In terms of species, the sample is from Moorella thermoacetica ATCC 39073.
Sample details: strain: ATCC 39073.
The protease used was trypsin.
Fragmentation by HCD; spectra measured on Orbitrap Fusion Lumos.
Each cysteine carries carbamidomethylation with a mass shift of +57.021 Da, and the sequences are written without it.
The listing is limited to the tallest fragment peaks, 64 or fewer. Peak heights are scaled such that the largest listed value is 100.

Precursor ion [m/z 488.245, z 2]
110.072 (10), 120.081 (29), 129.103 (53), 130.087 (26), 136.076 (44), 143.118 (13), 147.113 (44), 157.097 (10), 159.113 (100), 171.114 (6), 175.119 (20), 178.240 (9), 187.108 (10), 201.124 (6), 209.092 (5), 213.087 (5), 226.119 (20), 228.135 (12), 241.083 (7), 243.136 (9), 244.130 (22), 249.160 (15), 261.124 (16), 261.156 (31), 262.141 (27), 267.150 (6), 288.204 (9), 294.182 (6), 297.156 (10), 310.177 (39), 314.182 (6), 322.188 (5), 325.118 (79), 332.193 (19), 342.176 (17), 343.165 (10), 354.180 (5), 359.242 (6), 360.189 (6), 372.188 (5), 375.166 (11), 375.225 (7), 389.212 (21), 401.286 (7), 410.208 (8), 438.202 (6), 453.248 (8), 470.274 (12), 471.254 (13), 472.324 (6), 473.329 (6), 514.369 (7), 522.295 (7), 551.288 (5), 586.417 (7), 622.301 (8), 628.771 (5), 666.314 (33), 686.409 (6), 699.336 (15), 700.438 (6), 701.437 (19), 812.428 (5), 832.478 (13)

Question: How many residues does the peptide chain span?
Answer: Peptide length = 7 residues.

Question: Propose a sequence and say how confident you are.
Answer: YIEEFFK
Est. probability: 95%

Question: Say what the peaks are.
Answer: 129.103 y1-18 | 147.113 y1 | 136.076 imm(Y) | 120.081 imm(F) | 130.087 y1-17 | 249.160 a2 | 699.336 y5 | 294.182 y2 | 812.428 y6